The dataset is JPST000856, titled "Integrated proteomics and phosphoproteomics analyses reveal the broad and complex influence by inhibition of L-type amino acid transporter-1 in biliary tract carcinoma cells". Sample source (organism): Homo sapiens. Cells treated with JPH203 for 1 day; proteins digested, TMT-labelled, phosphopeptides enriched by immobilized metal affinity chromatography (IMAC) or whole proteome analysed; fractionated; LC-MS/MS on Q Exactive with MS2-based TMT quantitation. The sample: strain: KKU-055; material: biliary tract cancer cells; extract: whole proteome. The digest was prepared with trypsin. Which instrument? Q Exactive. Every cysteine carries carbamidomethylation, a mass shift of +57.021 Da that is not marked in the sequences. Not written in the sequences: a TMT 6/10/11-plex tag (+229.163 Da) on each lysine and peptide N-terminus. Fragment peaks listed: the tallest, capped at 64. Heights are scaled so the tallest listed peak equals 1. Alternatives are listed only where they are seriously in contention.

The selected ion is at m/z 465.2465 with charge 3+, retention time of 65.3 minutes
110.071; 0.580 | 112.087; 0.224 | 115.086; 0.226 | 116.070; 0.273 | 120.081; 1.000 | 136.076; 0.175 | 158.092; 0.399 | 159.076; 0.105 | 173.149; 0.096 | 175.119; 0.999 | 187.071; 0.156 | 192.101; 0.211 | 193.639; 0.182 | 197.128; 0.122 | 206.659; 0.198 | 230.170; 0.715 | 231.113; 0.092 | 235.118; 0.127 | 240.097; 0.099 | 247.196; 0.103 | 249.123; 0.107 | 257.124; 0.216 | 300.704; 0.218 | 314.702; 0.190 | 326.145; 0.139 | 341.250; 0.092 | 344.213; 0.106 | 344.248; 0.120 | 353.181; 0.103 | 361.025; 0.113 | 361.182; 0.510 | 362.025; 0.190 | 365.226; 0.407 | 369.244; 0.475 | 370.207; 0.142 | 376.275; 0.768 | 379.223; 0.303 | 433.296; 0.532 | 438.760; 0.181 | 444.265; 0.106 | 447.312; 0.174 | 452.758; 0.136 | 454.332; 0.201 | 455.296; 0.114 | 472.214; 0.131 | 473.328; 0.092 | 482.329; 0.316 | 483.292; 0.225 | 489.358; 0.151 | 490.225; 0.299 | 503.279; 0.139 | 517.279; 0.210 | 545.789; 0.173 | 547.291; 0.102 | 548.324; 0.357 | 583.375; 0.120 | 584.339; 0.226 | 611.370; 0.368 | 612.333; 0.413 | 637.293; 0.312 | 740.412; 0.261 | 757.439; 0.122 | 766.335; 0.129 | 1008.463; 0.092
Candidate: RLEEFEGER
How sure: very strong
Calculated mass: 1392.7200 Da; Cleavages seen: 7 of 8; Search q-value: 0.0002; Taxon: Homo sapiens; Order taken from the database: L2-E3
Marked peaks: immonium R-NH3 at 112.09; immonium F at 120.08; y1-NH3 at 158.09; y1 at 175.12; b1^2 at 193.64; tag ion at 230.17; b3^2 at 314.70; y3 at 361.18; b4^2 at 379.22; b5^2 at 452.76; y4-H2O at 472.21; b2-NH3 at 482.33; y4 at 490.23; b6^2 at 517.28; b7^2 at 545.79; b3-NH3 at 611.37; y5 at 637.29; b4-NH3 at 740.41; b4 at 757.44; y6 at 766.34; y8 at 1008.46